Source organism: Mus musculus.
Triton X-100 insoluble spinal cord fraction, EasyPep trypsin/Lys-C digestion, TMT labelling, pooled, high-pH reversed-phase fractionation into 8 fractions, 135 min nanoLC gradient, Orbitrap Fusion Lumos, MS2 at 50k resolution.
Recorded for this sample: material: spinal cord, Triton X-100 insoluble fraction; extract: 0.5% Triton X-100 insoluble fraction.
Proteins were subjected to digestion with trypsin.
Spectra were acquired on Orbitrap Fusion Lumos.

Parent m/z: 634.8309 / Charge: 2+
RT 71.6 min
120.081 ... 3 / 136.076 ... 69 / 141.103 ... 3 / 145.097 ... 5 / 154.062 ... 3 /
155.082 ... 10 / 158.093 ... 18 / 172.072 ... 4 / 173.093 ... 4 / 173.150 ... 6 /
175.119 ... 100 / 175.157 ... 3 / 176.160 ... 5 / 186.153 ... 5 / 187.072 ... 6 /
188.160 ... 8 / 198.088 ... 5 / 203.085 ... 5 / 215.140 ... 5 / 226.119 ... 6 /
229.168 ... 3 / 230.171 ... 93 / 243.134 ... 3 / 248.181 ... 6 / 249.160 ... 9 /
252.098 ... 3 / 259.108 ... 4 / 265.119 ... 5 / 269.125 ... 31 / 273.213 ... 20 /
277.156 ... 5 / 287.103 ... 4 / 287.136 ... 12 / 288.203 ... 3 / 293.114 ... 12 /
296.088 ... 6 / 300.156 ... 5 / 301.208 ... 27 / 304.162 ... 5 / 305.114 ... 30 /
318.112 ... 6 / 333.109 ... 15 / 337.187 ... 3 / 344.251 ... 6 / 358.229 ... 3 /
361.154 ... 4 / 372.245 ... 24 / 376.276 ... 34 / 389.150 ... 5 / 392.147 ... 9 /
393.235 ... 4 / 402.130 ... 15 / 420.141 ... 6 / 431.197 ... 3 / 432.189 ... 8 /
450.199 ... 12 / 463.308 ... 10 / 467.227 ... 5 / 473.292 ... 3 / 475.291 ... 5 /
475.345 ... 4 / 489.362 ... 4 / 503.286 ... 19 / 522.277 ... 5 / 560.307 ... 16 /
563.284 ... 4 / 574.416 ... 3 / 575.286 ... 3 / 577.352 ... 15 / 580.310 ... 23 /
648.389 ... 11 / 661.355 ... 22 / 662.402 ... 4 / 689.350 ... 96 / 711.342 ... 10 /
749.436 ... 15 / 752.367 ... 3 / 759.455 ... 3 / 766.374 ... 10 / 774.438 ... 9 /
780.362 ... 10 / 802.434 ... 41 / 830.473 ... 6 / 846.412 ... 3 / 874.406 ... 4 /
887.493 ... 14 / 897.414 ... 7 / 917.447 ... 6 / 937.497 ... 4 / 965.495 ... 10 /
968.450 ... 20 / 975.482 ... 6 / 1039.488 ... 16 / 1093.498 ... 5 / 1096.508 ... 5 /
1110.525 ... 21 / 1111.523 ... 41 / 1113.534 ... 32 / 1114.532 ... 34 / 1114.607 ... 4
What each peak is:
- y1, 175.119
- y2, 304.162
- y3, 467.227
- y4, 580.310
- y6, 766.374
- y7, 897.414
- y8, 968.450
- b1, 301.208
- b2, 372.245
- b3, 503.286
- b4, 560.307
- b5, 689.350
- b6, 802.434
- b7, 965.495
- y1-NH3, 158.093
- y2-NH3, 287.136
- y3-NH3, 450.199
- y4-NH3, 563.284
- a1, 273.213
- a2, 344.251
- a3, 475.291
- a5, 661.355
- a6, 774.438
- a7, 937.497
- int(GE), 187.072
- int(AM), 203.085
- int(EL-CO), 215.140
- int(EL), 243.134
- int(LY-CO), 249.160
- int(YE-CO), 265.119
- int(LY), 277.156
- int(YE), 293.114
- int(GEL), 300.156
- int(MGE), 318.112
- int(AMGE), 389.150
- int(MGEL), 431.197
- imm. Y, 136.076
- cleaved tag, 230.171
ID: [TMT6plex]-AAMGELYER (99%)
Calculated mass: 1267.6434 Da
Mass error: +3.1 ppm
Explained intensity: 57%
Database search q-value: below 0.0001
Source protein: Neurofilament heavy polypeptide (Nefh, P19246)
Protein positions: 138-146
Stretches of unproven order: none